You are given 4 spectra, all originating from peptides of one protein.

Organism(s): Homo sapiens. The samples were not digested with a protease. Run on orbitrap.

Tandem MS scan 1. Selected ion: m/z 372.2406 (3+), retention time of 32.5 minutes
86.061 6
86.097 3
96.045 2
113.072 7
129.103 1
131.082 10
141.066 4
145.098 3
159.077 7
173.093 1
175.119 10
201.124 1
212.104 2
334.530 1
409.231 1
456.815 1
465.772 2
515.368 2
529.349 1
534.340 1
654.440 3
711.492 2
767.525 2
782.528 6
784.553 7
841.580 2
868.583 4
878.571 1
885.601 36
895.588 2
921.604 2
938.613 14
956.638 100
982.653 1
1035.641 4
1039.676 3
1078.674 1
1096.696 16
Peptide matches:
1) GTATLRLVKR (almost certain, 99%)
Identified fragments:
- 956.64: y(8)
- 885.60: y(7)
- 131.08: a(2)
- 175.12: y(1)
- 159.08: b(2)
- 784.55: y(6)
- 141.07: b(2)-H2O
- 868.58: y(7)-NH3
- 1039.68: y(9)-H2O
- 86.10: L/I immonium
- 654.44: y(5)-NH3
- 145.10: int TA-CO
- 767.53: y(6)-NH3
- 515.37: y(4)
- 212.10: b(3)-H2O
- 173.09: int TA
- 529.35: y(9)^2+

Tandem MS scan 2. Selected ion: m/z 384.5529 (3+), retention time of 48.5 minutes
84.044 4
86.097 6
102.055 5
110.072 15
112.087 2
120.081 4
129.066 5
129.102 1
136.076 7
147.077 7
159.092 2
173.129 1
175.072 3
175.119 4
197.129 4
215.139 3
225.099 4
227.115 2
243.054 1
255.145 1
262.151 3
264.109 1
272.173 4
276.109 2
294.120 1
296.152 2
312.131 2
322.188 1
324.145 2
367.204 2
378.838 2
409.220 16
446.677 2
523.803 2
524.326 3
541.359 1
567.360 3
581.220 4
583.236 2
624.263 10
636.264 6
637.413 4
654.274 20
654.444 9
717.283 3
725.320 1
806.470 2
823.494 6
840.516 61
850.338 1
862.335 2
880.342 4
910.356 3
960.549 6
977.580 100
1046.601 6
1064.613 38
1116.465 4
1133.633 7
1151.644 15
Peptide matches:
1) SSHWLRLPR (almost certain, 99%)
Identified fragments:
- 977.58: y(7)
- 840.52: y(6)
- 1064.61: y(8)
- 1151.64: precursor
- 110.07: H immonium
- 654.44: y(5)
- 147.08: a(2)
- 823.49: y(6)-NH3
- 86.10: L/I immonium
- 960.55: y(7)-NH3
- 1046.60: y(8)-H2O
- 272.17: y(2)
- 175.12: y(1)
- 637.41: y(5)-NH3
- 225.10: int SH
- 524.33: y(4)-NH3
- 175.07: b(2)
- 523.80: y(8)-H2O^2+
- 159.09: W immonium
- 112.09: R-NH3 immonium
- 324.15: int HW
- 312.13: b(3)
- 296.15: int HW-CO
- 255.15: y(2)-NH3
- 294.12: b(3)-H2O
- 541.36: y(4)

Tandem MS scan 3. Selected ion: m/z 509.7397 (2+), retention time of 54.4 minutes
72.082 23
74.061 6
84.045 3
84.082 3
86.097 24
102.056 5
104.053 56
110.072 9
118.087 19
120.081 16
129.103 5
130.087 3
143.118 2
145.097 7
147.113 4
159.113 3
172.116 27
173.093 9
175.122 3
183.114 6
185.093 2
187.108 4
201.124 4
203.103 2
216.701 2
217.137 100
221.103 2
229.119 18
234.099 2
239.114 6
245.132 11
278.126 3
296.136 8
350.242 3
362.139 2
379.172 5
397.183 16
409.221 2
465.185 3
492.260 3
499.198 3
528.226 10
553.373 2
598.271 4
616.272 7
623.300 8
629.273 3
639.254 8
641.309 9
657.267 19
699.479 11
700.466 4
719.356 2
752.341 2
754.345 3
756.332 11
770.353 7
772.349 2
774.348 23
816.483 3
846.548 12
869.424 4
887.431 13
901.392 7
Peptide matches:
1) MLGTHTMEV (almost certain, 99%)
Identified fragments:
- 217.14: a(2)
- 104.05: M immonium
- 86.10: L/I immonium
- 774.35: y(7)
- 72.08: V immonium
- 118.09: y(1)
- 229.12: y(2)-H2O
- 397.18: int GTHT
- 887.43: y(8)
- 245.13: b(2)
- 756.33: y(7)-H2O
- 641.31: b(6)
- 110.07: H immonium
- 623.30: b(6)-H2O
- 296.14: int GTH
- 616.27: y(5)
- 901.39: b(8)
- 239.11: int TH
- 74.06: T immonium
- 102.06: E immonium
- 869.42: y(8)-H2O
- 598.27: y(5)-H2O
- 754.35: b(7)-H2O
- 84.05: E-H2O immonium
- 499.20: int HTME
- 278.13: int GTH-H2O
- 409.22: int LGTH
- 362.14: int TME
- 772.35: b(7)
- 221.10: int TH-H2O

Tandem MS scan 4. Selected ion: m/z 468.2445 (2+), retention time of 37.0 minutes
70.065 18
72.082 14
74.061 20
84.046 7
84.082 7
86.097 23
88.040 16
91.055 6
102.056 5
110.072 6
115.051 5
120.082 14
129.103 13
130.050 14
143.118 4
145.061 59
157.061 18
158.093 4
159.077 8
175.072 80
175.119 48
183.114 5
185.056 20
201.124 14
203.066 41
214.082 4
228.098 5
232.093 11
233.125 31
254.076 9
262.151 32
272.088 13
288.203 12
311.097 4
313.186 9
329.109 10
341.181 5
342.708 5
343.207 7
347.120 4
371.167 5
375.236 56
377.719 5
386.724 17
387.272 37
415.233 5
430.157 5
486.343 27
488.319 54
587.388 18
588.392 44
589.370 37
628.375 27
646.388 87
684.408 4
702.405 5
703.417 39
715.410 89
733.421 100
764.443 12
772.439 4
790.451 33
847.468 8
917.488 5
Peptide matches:
1) DSSGTLISR (almost certain, 99%)
Identified fragments:
- 733.42: y(7)
- 715.41: y(7)-H2O
- 646.39: y(6)
- 175.07: a(2)
- 375.24: y(3)
- 488.32: y(4)
- 175.12: y(1)
- 203.07: b(2)
- 589.37: y(5)
- 262.15: y(2)
- 628.38: y(6)-H2O
- 86.10: L/I immonium
- 74.06: T immonium
- 185.06: b(2)-H2O
- 88.04: a(1)
- 201.12: int IS
- 272.09: b(3)-H2O
- 329.11: b(4)-H2O
- 159.08: int GT
- 183.11: int IS-H2O
- 430.16: b(5)-H2O
- 347.12: b(4)
- 158.09: y(1)-NH3
Further peaks fit a co-eluting peptide: SGSDTVVIR [z=2] - b(2) 145.06, b(3) 232.09, y(2) 288.20, y(3) 387.27, y(4) 486.34, y(5) 587.39

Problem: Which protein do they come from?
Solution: Melanocyte protein PMEL (PMEL, P40967).

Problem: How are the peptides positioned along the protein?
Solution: MLGTHTMEV (178-186), DSSGTLISR (264-272), GTATLRLVKR (460-469), SSHWLRLPR (634-642).

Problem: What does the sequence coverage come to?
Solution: The protein has 661 residues and they cover 37 of them (6%).